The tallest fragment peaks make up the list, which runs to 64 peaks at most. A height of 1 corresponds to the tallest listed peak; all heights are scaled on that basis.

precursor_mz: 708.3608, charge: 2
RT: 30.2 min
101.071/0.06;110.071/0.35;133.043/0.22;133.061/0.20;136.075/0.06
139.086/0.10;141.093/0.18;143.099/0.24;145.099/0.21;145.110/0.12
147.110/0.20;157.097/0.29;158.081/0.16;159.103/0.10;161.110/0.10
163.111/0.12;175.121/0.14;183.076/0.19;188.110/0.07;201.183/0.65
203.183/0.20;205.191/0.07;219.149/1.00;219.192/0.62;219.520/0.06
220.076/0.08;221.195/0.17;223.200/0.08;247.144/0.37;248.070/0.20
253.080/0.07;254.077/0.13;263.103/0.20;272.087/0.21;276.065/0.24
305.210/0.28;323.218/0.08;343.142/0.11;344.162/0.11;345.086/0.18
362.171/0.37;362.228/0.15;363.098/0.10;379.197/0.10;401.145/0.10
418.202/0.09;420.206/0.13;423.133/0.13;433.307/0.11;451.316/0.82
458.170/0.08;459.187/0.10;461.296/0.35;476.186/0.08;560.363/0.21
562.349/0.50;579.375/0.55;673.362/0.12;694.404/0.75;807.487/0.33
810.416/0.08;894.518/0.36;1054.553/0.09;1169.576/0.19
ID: VFDC[+57.0215]SLDQK[+304.2054] (prob. 99%)
PTMs: carbamidomethylation on C4 and an iTRAQ 8-plex tag on K9
Molecular formula: C54[13C]7H98N15[15N]O20S
Matched intensity: 46%
Backbone bonds with an ion: 7 of 8
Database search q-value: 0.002
Neutral mass: 1414.707 Da
Fragment assignments: Q immonium at 101.071, C(cam) immonium at 133.043, a2 at 219.149, b2 at 247.144, intact tag at 305.210, b3-H2O at 344.162, internal DC[+57.0215]S-H2O at 345.086, b3 at 362.171, internal DC[+57.0215]S at 363.098, internal FDC[+57.0215] at 423.133, y1-H2O at 433.307, y1 at 451.316, y2-NH3 at 562.349, y2 at 579.375, y3 at 694.404, y4 at 807.487, y5 at 894.518, y6 at 1054.553, y7 at 1169.576

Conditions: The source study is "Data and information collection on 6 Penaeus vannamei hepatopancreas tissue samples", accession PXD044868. Organism(s): Penaeus vannamei. Experimental condition: material: hepatopancreas; treatment: white spot syndrome virus infection; time: 12 h post infection. The proteins were cleaved with trypsin. The mass spectrometer used for acquisition was Q Exactive HF.